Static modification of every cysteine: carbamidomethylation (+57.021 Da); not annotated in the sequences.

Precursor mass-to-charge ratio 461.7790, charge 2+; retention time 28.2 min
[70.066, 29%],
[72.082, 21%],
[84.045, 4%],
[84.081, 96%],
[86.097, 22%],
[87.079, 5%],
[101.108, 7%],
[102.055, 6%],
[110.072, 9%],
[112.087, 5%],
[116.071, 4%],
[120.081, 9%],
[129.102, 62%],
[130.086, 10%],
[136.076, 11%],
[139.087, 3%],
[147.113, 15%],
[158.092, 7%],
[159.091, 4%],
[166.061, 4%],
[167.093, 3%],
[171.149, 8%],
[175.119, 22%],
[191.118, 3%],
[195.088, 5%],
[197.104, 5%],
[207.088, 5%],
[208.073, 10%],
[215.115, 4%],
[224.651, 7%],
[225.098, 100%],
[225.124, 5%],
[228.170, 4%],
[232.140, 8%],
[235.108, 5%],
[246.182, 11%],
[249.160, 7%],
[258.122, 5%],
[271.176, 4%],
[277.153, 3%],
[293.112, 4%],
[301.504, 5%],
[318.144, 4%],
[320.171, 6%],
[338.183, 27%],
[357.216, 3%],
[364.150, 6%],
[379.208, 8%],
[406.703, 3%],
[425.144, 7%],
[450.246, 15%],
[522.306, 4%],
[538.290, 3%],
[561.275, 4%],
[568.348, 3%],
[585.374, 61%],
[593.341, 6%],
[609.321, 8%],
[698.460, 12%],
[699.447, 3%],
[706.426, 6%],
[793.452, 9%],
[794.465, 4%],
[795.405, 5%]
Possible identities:
* SHIPVTIR [probable, 90%]
Molecular formula: C41H71N13O11
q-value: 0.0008
Protein's organism: Streptomyces peucetius
Neutral mass: 921.543 Da
Ion assignments:
[70.066, 29%] (imm. P),
[72.082, 21%] (imm. V),
[84.045, 4%] (unassigned),
[84.081, 96%] (unassigned),
[86.097, 22%] (imm. L/I),
[87.079, 5%] (unassigned),
[101.108, 7%] (unassigned),
[102.055, 6%] (unassigned),
[110.072, 9%] (imm. H),
[112.087, 5%] (imm. R-NH3),
[116.071, 4%] (unassigned),
[120.081, 9%] (unassigned),
[129.102, 62%] (unassigned),
[130.086, 10%] (unassigned),
[136.076, 11%] (unassigned),
[139.087, 3%] (unassigned),
[147.113, 15%] (unassigned),
[158.092, 7%] (y1-NH3+),
[159.091, 4%] (unassigned),
[166.061, 4%] (unassigned),
[167.093, 3%] (unassigned),
[171.149, 8%] (unassigned),
[175.119, 22%] (y1+),
[191.118, 3%] (unassigned),
[195.088, 5%] (unassigned),
[197.104, 5%] (a2+),
[207.088, 5%] (b2-H2O+),
[208.073, 10%] (unassigned),
[215.115, 4%] (unassigned),
[224.651, 7%] (unassigned),
[225.098, 100%] (b2+),
[225.124, 5%] (unassigned),
[228.170, 4%] (unassigned),
[232.140, 8%] (unassigned),
[235.108, 5%] (unassigned),
[246.182, 11%] (unassigned),
[249.160, 7%] (unassigned),
[258.122, 5%] (unassigned),
[271.176, 4%] (y2-NH3+),
[277.153, 3%] (unassigned),
[293.112, 4%] (unassigned),
[301.504, 5%] (unassigned),
[318.144, 4%] (unassigned),
[320.171, 6%] (b3-H2O+),
[338.183, 27%] (b3+),
[357.216, 3%] (unassigned),
[364.150, 6%] (unassigned),
[379.208, 8%] (unassigned),
[406.703, 3%] (unassigned),
[425.144, 7%] (unassigned),
[450.246, 15%] (unassigned),
[522.306, 4%] (unassigned),
[538.290, 3%] (unassigned),
[561.275, 4%] (unassigned),
[568.348, 3%] (y5-NH3+),
[585.374, 61%] (y5+),
[593.341, 6%] (unassigned),
[609.321, 8%] (unassigned),
[698.460, 12%] (y6+),
[699.447, 3%] (unassigned),
[706.426, 6%] (unassigned),
[793.452, 9%] (unassigned),
[794.465, 4%] (unassigned),
[795.405, 5%] (unassigned)

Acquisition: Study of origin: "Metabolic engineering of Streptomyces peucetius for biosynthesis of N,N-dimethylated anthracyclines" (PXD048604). Sample species: Streptomyces peucetius subsp. caesius. The protein sample was treated with trypsin for digestion. Note that the data were acquired on Q Exactive HF with HCD fragmentation.